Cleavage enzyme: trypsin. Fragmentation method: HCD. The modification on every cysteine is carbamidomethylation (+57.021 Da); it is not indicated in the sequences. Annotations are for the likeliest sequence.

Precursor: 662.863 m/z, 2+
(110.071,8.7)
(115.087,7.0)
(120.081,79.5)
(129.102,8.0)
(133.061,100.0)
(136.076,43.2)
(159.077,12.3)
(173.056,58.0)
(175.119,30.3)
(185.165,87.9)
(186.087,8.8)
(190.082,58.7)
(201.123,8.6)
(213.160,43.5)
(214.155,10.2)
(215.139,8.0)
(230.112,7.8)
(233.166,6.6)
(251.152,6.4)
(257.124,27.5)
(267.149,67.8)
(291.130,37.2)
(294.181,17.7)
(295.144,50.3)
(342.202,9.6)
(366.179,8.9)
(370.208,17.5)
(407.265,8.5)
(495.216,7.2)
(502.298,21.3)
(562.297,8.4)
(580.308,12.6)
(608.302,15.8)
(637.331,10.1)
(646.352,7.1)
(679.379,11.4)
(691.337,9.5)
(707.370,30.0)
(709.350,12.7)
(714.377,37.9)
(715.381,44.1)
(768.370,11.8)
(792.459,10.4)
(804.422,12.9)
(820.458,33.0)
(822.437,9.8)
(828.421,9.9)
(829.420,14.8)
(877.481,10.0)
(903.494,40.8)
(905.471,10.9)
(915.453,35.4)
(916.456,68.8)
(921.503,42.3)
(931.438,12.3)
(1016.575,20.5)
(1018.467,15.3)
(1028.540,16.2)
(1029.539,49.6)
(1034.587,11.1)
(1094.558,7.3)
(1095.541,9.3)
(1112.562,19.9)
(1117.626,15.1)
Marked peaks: 133.061 y1; 190.082 y2; 291.130 y3; 1112.562 y10; 213.160 b2; 342.202 b3; 707.370 b6; 820.458 b7; 921.503 b8; 1034.587 b9; 173.056 y2-NH3; 1095.541 y10-NH3; 903.494 b8-H2O; 1016.575 b9-H2O; 1117.626 b10-H2O; 185.165 a2; 679.379 a6; 792.459 a7; 159.077 TG internal; 215.139 LT internal; 251.152 HL internal; 366.179 LDH internal; 495.216 ELDH internal; 110.071 imm. H
Putative peptide: IVELDHLTITGN
Confidence: 0.99
Formula: C58H97N15O20 | Matched intensity: 44% | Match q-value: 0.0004